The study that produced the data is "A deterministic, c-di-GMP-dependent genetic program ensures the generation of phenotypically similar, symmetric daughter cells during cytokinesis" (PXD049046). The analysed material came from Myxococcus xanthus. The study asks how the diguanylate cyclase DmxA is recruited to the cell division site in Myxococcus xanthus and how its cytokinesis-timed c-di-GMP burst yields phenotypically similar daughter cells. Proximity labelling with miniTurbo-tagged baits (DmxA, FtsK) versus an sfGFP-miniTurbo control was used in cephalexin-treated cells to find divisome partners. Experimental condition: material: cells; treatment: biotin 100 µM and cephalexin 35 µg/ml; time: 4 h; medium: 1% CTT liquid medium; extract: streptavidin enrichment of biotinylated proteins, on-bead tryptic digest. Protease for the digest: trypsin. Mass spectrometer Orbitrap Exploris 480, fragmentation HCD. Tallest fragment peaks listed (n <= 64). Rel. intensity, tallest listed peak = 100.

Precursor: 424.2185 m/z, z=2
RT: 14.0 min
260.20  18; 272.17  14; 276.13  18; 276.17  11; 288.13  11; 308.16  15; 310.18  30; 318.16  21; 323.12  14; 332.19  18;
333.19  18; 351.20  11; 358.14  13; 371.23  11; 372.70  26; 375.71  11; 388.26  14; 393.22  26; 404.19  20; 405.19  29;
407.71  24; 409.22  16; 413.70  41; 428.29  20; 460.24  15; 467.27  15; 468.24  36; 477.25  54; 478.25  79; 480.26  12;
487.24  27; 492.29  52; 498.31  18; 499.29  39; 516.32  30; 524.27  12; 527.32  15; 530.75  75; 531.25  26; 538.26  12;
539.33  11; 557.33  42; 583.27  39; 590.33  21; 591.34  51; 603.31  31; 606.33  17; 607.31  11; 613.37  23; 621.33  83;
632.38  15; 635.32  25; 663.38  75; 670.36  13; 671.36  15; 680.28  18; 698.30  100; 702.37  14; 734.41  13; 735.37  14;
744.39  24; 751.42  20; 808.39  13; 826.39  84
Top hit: EQIGSWK 0.90
Modifications: none
Formula: C38H58N10O12
Calculated monoisotopic mass: 846.4236 Da
Share of listed intensity explained: 5%
Backbone bonds with an ion: 3 of 6
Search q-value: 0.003
Order taken from the database: E1-Q2, G4-S5, W6-K7
Assigned peaks: 333.19 is y2 | 477.25 is y4 | 590.33 is y5